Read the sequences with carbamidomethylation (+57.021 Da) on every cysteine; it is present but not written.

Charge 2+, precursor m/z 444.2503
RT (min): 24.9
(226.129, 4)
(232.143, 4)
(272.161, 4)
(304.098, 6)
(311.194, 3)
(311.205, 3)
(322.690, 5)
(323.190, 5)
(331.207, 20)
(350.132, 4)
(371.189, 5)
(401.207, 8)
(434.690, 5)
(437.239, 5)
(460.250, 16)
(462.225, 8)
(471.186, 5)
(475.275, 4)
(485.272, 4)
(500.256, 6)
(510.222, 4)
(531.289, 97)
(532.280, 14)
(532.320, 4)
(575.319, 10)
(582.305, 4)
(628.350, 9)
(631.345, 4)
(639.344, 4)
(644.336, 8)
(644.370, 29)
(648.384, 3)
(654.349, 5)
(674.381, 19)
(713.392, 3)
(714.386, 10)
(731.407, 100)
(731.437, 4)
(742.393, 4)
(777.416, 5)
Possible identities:
- GVSLAEVGR	99%
Monoisotopic mass: 886.4872 Da
Precursor mass error: -1.3 ppm
Matched intensity: 62%
From protein: DNA replication and repair protein RecF (recF, B8GXP9)
Position in protein: 57-65
Taxon: Caulobacter vibrioides
Neutral mass: 886.486 Da
Identified fragments:
232.143 y2
272.161 internal SLA
322.690 y6^2
331.207 y3
460.250 y4
531.289 y5
644.370 y6
713.392 b8
714.386 y7-NH3
731.407 y7

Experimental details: The biological source of the sample is Caulobacter vibrioides NA1000. Recorded for this sample: strain: NA1000; medium: PYE. The protein sample was treated with trypsin for digestion. Data acquired on timsTOF Pro.